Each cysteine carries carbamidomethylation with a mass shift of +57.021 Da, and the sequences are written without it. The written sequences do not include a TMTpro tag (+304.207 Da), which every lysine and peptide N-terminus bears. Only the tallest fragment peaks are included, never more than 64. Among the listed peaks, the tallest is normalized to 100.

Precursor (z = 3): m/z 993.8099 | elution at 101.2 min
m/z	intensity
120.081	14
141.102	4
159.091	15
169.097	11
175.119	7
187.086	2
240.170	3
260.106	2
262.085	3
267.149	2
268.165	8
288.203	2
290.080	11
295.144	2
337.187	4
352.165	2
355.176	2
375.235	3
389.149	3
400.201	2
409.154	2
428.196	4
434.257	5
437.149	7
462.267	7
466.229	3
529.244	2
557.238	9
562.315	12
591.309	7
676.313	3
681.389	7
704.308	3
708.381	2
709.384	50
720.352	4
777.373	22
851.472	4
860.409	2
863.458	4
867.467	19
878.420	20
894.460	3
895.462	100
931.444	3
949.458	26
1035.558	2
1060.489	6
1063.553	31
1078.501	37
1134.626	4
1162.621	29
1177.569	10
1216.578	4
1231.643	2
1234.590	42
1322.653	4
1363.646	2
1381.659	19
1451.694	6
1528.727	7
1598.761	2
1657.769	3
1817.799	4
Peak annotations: {"175.119": "y1+", "288.203": "y2+", "375.235": "y3+", "462.267": "y4+", "591.309": "y5+", "720.352": "y6+", "777.373": "y7+", "878.420": "y8+", "949.458": "y9+", "1078.501": "y10+", "1177.569": "y11+", "1234.590": "y12+", "1381.659": "y13+", "1528.727": "y14+", "1657.769": "y15+", "1817.799": "y16+", "434.257": "b1+", "562.315": "b2+", "709.384": "b3+", "895.462": "b4+", "1063.553": "b6+", "1162.621": "b7+", "1322.653": "b8+", "1451.694": "b9+", "1598.761": "b10+", "352.165": "y6-NH3++", "860.409": "y8-H2O+", "931.444": "y9-H2O+", "466.229": "y9-H2O++", "1060.489": "y10-H2O+", "1216.578": "y12-H2O+", "1363.646": "y13-H2O+", "681.389": "a3+", "867.467": "a4+", "1035.558": "a6+", "1134.626": "a7+", "141.102": "internal PA-CO", "169.097": "internal PA", "260.106": "internal VC", "262.085": "internal CE-CO", "267.149": "internal FF-CO", "268.165": "internal PAV", "290.080": "internal CE", "295.144": "internal FF", "355.176": "internal WPA", "389.149": "internal VCE", "428.196": "internal PAVC", "437.149": "internal CEF", "557.238": "internal PAVCE", "704.308": "internal PAVCEF", "120.081": "immonium F", "159.091": "immonium W"}
Match: EQFWPAVCEFFGVEATGEESSIR [99%]
Modified residues: only the fixed ones
Chemical formula: C128[13C]7H196N30[15N]2O42S
Calculated mass: 2978.4081 Da
Share of listed intensity explained: 95%
Bonds covered: 21 of 22
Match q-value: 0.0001
Protein match: NADPH--cytochrome P450 reductase (Por, P00388)
Organism: Rattus norvegicus
Residues whose order the peaks leave open: P5-A6

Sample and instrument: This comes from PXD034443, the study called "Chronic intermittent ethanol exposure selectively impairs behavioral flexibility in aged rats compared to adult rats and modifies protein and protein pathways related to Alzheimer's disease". The sample material stems from Rattus norvegicus. Sample conditions: material: hippocampus; time: aged (70 weeks old at start); tmt mix: ethanol gavage and water gavage rats; fraction: 3. Digestion of the proteins employed trypsin. The instrument was Q Exactive HF.